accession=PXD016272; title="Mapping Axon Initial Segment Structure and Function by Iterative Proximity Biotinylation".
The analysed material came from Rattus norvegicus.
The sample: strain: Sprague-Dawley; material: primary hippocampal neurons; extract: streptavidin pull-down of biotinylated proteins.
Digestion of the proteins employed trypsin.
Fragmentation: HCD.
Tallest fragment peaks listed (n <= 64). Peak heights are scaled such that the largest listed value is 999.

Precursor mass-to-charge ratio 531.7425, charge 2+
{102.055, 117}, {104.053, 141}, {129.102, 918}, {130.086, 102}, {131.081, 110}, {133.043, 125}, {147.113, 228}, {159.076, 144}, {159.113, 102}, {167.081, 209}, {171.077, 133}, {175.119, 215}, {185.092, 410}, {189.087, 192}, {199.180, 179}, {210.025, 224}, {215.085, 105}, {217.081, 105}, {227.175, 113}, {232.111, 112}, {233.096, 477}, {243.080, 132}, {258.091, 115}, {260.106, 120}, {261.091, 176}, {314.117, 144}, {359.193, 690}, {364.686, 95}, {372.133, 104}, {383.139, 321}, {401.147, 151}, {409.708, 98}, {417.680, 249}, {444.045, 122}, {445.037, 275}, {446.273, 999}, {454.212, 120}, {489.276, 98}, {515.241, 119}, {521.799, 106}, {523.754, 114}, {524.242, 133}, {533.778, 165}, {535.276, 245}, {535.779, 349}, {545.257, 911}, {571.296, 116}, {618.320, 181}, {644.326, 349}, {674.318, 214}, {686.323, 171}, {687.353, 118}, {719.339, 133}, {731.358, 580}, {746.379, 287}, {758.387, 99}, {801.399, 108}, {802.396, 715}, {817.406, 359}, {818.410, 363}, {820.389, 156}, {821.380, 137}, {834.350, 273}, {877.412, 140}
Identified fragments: 147.113 y(1), 359.193 y(3), 545.257 y(5), 644.326 y(6), 731.358 y(7), 802.396 y(8), 261.091 b(2), 129.102 y(1)-H2O, 130.086 y(1)-NH3, 243.080 b(2)-H2O, 314.117 b(3)-H2O, 401.147 b(4)-H2O, 102.055 a(1), 233.096 a(2), 104.053 immonium M
Candidate peptides:
1. EMASVGEPDK [very strong, 99%]
Modified residues: none
Calculated monoisotopic mass: 1061.4699 Da
Precursor mass error: +0.5 ppm
Protein match: F-actin monooxygenase (Mical3, A0A8I6A4K7)
Position in protein: 600-609